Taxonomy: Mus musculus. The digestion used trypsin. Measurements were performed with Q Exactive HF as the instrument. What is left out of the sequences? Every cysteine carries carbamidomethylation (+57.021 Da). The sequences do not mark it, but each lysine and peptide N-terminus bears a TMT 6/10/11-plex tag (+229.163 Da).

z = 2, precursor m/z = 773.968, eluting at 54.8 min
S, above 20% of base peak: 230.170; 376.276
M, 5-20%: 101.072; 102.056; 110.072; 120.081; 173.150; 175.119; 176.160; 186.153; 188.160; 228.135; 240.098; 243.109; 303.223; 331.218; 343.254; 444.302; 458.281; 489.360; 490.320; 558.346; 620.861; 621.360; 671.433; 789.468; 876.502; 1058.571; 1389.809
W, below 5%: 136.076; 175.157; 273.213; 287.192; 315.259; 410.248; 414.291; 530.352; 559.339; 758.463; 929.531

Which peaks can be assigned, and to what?
y1 +K	376.28
y2 +L	489.36
y5 +GNE	789.47
y6 +S	876.50
b1 +T	331.22
b2 +L	444.30
b3 +N	558.35
b4 +L	671.43
b5 +S	758.46
b7 +GN	929.53
b8 +E	1058.57
a1	303.22
a3	530.35
imm(E)	102.06
cleaved tag	230.17

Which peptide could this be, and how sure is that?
{"TLNLSGNELK": "99%"}

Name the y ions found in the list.
y1, y2, y5 and y6.